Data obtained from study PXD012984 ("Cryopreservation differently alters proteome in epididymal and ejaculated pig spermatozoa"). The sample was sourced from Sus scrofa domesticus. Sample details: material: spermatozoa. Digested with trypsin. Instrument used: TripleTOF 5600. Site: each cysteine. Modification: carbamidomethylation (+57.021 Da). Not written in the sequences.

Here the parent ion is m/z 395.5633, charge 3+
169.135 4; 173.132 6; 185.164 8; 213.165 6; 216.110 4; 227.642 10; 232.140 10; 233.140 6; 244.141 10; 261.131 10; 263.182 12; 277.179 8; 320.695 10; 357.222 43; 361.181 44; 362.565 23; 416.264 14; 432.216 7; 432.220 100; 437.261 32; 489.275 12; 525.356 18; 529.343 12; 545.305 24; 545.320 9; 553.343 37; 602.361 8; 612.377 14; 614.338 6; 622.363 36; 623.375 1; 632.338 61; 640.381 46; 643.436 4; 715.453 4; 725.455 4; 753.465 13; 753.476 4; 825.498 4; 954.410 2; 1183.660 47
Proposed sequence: SRLPVSLAEGR
Certainty: confident
PTMs: none | Precursor mass error: +0.6 ppm | Backbone bonds with an ion: 8 of 10 | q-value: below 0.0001 | Protein's organism: Sus scrofa
Interpreted peaks:
b4^2: 227.642
y2: 232.140
b2: 244.141
b5^2: 277.179
b6^2: 320.695
b3: 357.222
y3: 361.181
y4: 432.220
y5: 545.305
b5: 553.343
b6-H2O: 622.363
y6: 632.338
b6: 640.381
b7: 753.465